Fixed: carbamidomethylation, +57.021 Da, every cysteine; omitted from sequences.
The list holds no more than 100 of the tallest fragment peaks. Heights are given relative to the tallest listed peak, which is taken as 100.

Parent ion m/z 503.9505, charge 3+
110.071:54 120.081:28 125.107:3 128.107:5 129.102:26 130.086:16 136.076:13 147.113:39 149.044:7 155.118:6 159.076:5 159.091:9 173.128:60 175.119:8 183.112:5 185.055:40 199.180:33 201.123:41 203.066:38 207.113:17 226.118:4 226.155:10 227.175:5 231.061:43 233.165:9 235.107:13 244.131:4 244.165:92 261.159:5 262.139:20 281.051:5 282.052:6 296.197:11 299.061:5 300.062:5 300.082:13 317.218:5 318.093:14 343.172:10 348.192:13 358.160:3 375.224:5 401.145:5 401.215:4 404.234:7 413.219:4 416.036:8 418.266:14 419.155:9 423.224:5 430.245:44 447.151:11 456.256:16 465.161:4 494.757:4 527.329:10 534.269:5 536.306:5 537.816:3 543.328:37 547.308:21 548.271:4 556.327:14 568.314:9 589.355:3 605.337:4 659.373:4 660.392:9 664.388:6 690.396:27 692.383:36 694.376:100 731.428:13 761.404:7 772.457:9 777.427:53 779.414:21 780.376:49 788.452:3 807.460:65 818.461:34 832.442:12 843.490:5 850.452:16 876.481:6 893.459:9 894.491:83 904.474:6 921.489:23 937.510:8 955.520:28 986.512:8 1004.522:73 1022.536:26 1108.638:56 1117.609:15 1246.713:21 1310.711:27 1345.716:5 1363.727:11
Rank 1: RADLVHSAATLLDK - 0.99
Mods: none
Molecular formula: C65H112N20O21
Error: -0.9 ppm
Matched intensity: 29%
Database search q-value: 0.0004
Neutral mass: 1508.830 Da
Order not shown by the fragments: R1-D3
Ion assignments:
110.071,immonium H
129.102,y1-H2O
130.086,y1-NH3
147.113,y1
244.131,y2-H2O
262.139,y2
343.172,b3
375.224,y3
456.256,b4
568.314,b11²⁺
589.355,y5
660.392,y6
664.388,a6
692.383,b6
731.428,y7
761.404,b7-H2O
779.414,b7
818.461,y8
832.442,b8-H2O
850.452,b8
921.489,b9
937.510,y9-H2O
955.520,y9
1004.522,b10-H2O
1022.536,b10
1117.609,b11-H2O
1345.716,b13-H2O
1363.727,b13

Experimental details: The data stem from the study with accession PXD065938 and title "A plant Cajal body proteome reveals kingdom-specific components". The specimen is from Nicotiana benthamiana. Sample conditions: material: leaf nuclear fractions and isolated Cajal bodies; extract: fluorescence-activated sorted nuclei and particles, crosslink reversed; method: label-free, Orbitrap Exploris 480, top20 HCD; pooled peak list. Digestion protease: trypsin. Fragment m/z values are singly charged equivalents where a charge could be assigned, and as recorded otherwise.